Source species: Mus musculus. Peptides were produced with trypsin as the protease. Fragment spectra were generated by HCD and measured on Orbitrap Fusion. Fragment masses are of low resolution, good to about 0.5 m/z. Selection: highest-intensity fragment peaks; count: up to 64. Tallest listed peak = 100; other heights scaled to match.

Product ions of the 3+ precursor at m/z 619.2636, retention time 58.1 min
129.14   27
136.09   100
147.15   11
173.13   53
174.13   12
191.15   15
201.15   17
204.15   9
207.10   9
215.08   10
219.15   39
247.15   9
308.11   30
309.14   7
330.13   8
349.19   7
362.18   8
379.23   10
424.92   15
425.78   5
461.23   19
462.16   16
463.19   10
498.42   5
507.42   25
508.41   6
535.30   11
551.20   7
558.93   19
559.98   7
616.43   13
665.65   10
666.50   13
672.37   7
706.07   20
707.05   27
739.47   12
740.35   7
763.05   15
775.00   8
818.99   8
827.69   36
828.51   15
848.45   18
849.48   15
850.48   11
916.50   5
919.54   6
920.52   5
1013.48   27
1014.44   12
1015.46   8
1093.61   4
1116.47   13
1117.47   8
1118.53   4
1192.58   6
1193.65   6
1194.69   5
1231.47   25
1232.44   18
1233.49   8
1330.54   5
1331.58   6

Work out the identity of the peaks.
m/z 147.15: y1 +K
m/z 349.19: y3 +AM
m/z 535.30: y4 +W
m/z 672.37: y5 +H
m/z 916.50: y7 +DE
m/z 1013.48: y8 +P
m/z 507.42: y8(2+)
m/z 1116.47: y9 +C
m/z 558.93: y9(2+)
m/z 1231.47: y10 +D
m/z 616.43: y10(2+)
m/z 1330.54: y11 +V
m/z 665.65: y11(2+)
m/z 739.47: y12(2+) +F
m/z 775.00: y13(2+) +A
m/z 308.11: b3 +SGY
m/z 379.23: b4 +A
m/z 129.14: y1-H2O
m/z 136.09: immonium Y
m/z 1014.44: y8+i
m/z 1117.47: y9+i
m/z 1232.44: y10+i

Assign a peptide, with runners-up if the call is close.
{"SGYAFVDCPDEHWAMK": 0.99}

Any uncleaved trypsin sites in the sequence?
It has none.

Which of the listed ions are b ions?
b3 and b4.

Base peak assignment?
m/z 136.09 is assigned as immonium Y, that is, the immonium ion of tyrosine.

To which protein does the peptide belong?
Insulin-like growth factor 2 mRNA-binding protein 1 (Igf2bp1, O88477), residues 37 to 52.